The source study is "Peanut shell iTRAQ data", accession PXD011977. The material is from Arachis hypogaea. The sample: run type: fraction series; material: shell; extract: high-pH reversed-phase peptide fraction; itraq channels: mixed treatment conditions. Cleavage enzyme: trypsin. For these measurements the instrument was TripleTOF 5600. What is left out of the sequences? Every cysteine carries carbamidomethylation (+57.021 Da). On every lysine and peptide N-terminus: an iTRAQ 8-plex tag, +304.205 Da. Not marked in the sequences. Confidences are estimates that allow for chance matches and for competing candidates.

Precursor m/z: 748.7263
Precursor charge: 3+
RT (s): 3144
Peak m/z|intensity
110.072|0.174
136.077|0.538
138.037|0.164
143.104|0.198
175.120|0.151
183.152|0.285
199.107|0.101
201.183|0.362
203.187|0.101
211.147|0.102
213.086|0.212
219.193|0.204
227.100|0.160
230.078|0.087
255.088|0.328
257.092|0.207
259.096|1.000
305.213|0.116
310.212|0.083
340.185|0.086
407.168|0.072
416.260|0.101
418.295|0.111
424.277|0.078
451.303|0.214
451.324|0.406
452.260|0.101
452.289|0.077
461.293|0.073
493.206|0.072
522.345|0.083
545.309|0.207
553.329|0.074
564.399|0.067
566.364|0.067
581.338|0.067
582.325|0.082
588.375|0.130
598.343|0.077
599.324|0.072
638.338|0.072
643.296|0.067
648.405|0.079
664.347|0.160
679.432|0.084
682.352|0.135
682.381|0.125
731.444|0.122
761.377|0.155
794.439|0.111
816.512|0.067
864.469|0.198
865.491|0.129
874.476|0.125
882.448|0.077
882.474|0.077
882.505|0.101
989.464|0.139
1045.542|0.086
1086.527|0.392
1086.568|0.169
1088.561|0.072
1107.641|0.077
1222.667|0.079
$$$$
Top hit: FETLSYLPDLTDEQLR [98%]
Formula: C94[13C]7H158N23[15N]O33
Calculated mass: 2243.1628 Da
Bond coverage: 10 of 15
Protein match: Ribulose bisphosphate carboxylase small subunit (rbcS, A0A075M506)
Location: 63-78
Ion assignments: {"y1": 175.120, "y3": 416.260, "y4": 545.309, "y6": 761.377, "y7": 874.476, "y9": 1086.527, "b1": 452.289, "b3": 682.381, "b5": 882.474, "b6": 1045.542, "y5-NH3": 643.296, "b5-H2O": 864.469, "a2": 553.329, "imm. Y": 136.077, "tag ion": 305.213}